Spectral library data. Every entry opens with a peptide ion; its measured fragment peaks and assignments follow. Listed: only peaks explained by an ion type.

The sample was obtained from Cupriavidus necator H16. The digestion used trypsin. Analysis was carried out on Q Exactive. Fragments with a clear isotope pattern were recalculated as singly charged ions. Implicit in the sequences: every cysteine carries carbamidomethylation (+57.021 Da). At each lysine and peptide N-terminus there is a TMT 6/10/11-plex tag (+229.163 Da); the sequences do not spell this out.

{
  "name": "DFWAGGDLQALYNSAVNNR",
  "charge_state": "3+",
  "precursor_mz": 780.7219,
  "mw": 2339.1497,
  "mz": [101.072,120.082,136.077,158.093,159.093,175.120,200.104,202.083,230.078,230.171,242.151,272.137,273.121,301.116,345.199,386.181,492.267,502.276,573.312,650.353,660.344,678.347,721.391,749.384,757.361,774.387,863.426,920.422,937.450,978.454,1050.535,1091.538,1104.546,1121.571,1219.597,1249.631,1290.634],
  "rel": [127,189,270,78,56,162,58,42,145,210,81,58,42,91,112,73,176,94,99,75,155,320,38,387,67,292,82,74,422,999,196,175,47,191,80,42,210],
  "annotation": ["imm. Q","imm. F","imm. Y","y1-NH3","imm. W","y1","QA internal","NS internal","GGD internal","intact tag","LQ internal","y2-NH3","NSA internal","AGGD internal","b1","y3-NH3","b2","y4","y5","a3","y6","b3","a4","b4","y7-NH3","y7","b6","y8-NH3","y8","b7","y9","b8","y10-NH3","y10","b9","y11","b10"]
}
Probability: 99%

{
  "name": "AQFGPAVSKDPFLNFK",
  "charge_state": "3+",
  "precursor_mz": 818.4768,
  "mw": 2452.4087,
  "mz": [101.072,120.082,230.171,273.214,301.209,376.278,429.268,523.347,548.342,576.336,633.358,750.473,801.448,827.483,900.517,994.595,1459.835,1821.067,1878.093,2453.429],
  "rel": [135,274,999,111,235,249,256,121,75,134,136,124,128,70,103,621,991,98,130,721],
  "annotation": ["imm. Q","imm. F","intact tag","a1","b1","y1","b2","y2","a3","b3","b4","y4","b6","PAVSKD internal","b7","y6","b10","y12","y13","prec"]
}
Probability: 99%

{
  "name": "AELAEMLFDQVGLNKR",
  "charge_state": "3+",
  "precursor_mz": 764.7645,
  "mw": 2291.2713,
  "mz": [101.072,102.056,104.054,112.088,120.082,175.120,185.130,201.089,230.172,263.105,273.214,301.209,314.173,402.258,430.253,515.345,543.336,614.375,629.397,653.378,709.923,715.422,743.418,775.444,799.501,816.528,874.458,898.566,915.596,987.543,1026.632,1043.658,1059.584,1134.618,1158.683,1249.636,1305.751,1377.690,1418.830,1549.868,1863.036,1975.064,1992.084,2292.290],
  "rel": [24,26,65,18,129,100,15,26,230,20,51,75,18,33,127,27,79,97,28,20,22,38,280,20,63,65,212,25,32,56,90,309,14,18,56,78,62,13,27,16,38,47,56,999],
  "annotation": ["imm. Q","imm. E","imm. M","imm. R-NH3","imm. F","y1","LA internal","AE internal","intact tag","FD internal","a1","b1","ELA internal","a2","b2","a3","b3","b4","y3-NH3","y9++","y10++","a5","b5","y11++","y5-NH3","y5","b6","y6-NH3","y6","b7","y7-NH3","y7","b15++","b8","y8","b9","y9","b10","y10","y11","y14","y15-NH3","y15","prec"]
}
Probability: 99%